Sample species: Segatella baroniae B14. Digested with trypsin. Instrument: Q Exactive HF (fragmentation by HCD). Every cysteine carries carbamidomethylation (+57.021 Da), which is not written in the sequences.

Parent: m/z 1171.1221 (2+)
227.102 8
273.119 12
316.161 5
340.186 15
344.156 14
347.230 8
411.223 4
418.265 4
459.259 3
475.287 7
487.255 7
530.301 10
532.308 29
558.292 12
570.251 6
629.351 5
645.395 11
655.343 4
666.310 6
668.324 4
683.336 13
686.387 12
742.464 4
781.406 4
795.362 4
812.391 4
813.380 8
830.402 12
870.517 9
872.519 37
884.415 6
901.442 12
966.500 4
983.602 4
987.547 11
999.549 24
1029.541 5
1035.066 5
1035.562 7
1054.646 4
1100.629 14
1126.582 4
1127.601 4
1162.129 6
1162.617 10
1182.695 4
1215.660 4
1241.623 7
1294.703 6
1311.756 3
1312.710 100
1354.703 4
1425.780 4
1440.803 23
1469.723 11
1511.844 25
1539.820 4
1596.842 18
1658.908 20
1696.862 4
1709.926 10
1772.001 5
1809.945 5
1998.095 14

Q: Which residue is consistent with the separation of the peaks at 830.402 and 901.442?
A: The spacing comes out at 71.040. That corresponds to alanine (A), residue mass 71.037.

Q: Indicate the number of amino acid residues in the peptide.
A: The peptide has 24 residues.

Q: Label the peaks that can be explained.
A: 347.230 (y3 +SLK), 418.265 (y4 +A), 475.287 (y5 +G), 532.308 (y6 +G), 645.395 (y7 +I), 872.519 (y10 +GGL), 987.547 (y11 +D), 1100.629 (y12 +I), 1215.660 (y13 +D), 1312.710 (y14 +P), 1440.803 (y15 +K), 1511.844 (y16 +A), 1658.908 (y17 +F), 1772.001 (y18 +L), 1998.095 (y20 +PE), 999.549 (y20++), 1035.066 (y21++ +A), 273.119 (b3 +ASN), 344.156 (b4 +A), 570.251 (b6 +PE), 683.336 (b7 +L), 830.402 (b8 +F), 901.442 (b9 +A), 1029.541 (b10 +K), 1126.582 (b11 +P), 1241.623 (b12 +D), 1354.703 (b13 +I), 1469.723 (b14 +D), 1696.862 (b17 +GGL), 1809.945 (b18 +I), 1294.703 (y14-H2O), 666.310 (b7-NH3), 812.391 (b8-H2O), 813.380 (b8-NH3), 884.415 (b9-NH3), 316.161 (a4), 655.343 (a7), 1162.617 (p-NH3++), 227.102 (internal PE), 340.186 (internal PEL), 411.223 (internal APEL), 487.255 (internal PELF), 558.292 (internal PELFA), 686.387 (internal PELFAK), 1035.562 (y21++ 13C)

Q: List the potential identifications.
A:
1. ASNAPELFAKPDIDGGLIGGASLK - 99%
Probably co-isolated: AEAYAQLGNNEQAIQLVNQIR, 2+, precursor 1172.10. Ions: 530.301 (y4), 870.517 (y7), 983.602 (y8), 1182.695 (y10), 1425.780 (y12), 1539.820 (y13), 1596.842 (y14), 1709.926 (y15)